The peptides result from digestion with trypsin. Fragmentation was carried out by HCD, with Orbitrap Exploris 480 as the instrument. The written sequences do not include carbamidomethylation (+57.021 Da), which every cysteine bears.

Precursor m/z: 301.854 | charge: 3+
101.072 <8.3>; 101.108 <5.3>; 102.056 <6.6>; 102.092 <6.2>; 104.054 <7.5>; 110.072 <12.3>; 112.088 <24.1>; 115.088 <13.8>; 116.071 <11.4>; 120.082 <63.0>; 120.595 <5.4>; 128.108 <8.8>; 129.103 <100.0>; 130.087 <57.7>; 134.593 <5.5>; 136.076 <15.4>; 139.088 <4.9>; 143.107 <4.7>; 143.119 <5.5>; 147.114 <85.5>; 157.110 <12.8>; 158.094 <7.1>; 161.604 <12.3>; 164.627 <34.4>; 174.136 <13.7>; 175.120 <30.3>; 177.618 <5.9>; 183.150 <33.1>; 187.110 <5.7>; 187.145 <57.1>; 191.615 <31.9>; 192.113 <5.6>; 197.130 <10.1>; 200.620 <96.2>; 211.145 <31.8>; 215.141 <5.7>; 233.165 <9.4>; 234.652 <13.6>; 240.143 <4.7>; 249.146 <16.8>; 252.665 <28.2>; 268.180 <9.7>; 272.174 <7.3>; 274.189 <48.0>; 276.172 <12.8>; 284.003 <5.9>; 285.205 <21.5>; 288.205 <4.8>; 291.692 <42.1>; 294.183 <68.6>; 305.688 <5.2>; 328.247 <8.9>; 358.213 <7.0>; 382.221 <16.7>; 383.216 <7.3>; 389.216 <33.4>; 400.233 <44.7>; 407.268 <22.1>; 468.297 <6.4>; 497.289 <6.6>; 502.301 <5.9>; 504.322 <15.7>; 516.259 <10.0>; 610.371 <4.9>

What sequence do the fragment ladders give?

For precursor m/z 301.854 and charge 3+: neutral mass 902.540 Da.

y ions, from the C-terminus, starting at water plus a proton (19.018):
y1 147.114: +128.096 = K
y2 294.183: +147.069 = F
y3 407.268: +113.085 = L/I
y4 504.322: +97.054 = P
The last y ion falls 399.23 short of MH+, which corresponds to residues left unassigned

b ions: N-terminus first, starting mass one proton (1.007):
b2 285.205: +284.198 = possibly K + R (order not shown)
b3 400.233: +115.028 = D
b4 497.289: +97.056 = P
b5 610.371: +113.082 = L/I
Remainder from the last b ion to MH+ minus water: 275.17 = possibly F + K (order not shown)

Combined: <284.198>DPLFK. These steps give only the mass of each gap. Each L may be isoleucine.

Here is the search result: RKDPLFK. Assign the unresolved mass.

Gap 284.198 -> RK (284.196)
Calculated mass 902.534 Da; observed 902.540 Da.

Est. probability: 99%
Peak identities:
- 101.11: immonium K
- 112.09: immonium R-NH3
- 120.08: immonium F
- 129.10: y1-H2O
- 130.09: y1-NH3
- 134.59: b2-NH3++
- 143.11: b2++
- 147.11: y1
- 183.15: internal PL-CO
- 191.62: b3-H2O++
- 200.62: b3++
- 211.15: internal PL
- 240.14: b4-H2O++
- 249.15: b4++
- 252.67: y4++
- 268.18: b2-NH3
- 276.17: y2-H2O
- 285.21: b2
- 294.18: y2
- 305.69: b5++
- 358.21: internal PLF
- 382.22: b3-H2O
- 400.23: b3
- 407.27: y3
- 497.29: b4
- 504.32: y4
- 610.37: b5